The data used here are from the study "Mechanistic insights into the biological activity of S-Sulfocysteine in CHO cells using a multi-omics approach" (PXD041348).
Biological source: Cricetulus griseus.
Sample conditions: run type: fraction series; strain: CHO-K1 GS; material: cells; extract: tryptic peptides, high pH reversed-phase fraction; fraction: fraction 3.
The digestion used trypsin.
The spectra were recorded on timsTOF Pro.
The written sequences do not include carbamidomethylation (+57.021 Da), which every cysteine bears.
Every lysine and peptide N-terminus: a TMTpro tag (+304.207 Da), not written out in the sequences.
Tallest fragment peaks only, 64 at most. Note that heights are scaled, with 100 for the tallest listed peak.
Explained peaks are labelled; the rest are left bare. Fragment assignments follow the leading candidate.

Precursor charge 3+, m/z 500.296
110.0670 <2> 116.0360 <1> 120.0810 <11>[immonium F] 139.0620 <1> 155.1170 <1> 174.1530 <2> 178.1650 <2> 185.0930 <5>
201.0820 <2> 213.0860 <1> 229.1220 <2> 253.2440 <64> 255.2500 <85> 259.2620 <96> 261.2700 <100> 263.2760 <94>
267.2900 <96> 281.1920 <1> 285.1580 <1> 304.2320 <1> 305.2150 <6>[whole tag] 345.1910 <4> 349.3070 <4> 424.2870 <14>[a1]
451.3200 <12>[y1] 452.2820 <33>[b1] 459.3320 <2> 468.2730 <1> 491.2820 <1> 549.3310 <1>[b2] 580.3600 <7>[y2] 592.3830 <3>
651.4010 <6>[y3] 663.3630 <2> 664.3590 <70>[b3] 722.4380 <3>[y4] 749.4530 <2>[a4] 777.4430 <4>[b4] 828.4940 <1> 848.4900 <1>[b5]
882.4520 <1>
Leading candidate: FPDLAAEK
Match confidence: confident
Other possibilities: none
Matched intensity: 23%; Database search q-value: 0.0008